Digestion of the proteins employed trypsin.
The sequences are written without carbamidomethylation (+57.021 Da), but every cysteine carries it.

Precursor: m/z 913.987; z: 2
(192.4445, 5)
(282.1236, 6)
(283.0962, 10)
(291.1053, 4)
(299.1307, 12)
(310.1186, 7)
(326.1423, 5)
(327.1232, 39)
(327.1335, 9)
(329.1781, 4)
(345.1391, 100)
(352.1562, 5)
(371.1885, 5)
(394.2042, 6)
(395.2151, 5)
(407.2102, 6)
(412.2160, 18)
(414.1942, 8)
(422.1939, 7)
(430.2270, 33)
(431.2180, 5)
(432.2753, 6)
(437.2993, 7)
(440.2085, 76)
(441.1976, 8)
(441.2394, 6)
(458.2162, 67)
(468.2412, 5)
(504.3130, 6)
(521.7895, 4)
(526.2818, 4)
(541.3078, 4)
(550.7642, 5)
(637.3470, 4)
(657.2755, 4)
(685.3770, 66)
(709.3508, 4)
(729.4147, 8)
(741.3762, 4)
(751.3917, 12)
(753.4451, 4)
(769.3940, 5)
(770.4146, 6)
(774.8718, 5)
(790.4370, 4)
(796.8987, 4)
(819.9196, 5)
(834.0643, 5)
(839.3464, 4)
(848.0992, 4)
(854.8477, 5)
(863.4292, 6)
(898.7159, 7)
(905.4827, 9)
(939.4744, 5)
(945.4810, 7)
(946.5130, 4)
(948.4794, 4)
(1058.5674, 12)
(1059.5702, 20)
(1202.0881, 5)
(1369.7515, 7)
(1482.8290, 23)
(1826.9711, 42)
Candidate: ENTIPTIIDTPEALTAK (0.90)
Mods: none; Molecular formula: C80H135N19O29; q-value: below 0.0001
Peak annotations:
* 327.1335 = b3-H2O
* 329.1781 = int. NTI
* 345.1391 = b3
* 407.2102 = y8-NH3^2+
* 430.2270 = a4
* 432.2753 = y4
* 440.2085 = b4-H2O
* 441.1976 = b4-NH3
* 458.2162 = b4
* 685.3770 = y13^2+
* 729.4147 = y7
* 751.3917 = b7-H2O
* 769.3940 = b7
* 905.4827 = parent-NH3^2+
* 945.4810 = y9
* 1058.5674 = y10
* 1369.7515 = y13
* 1482.8290 = y14
* 1826.9711 = parent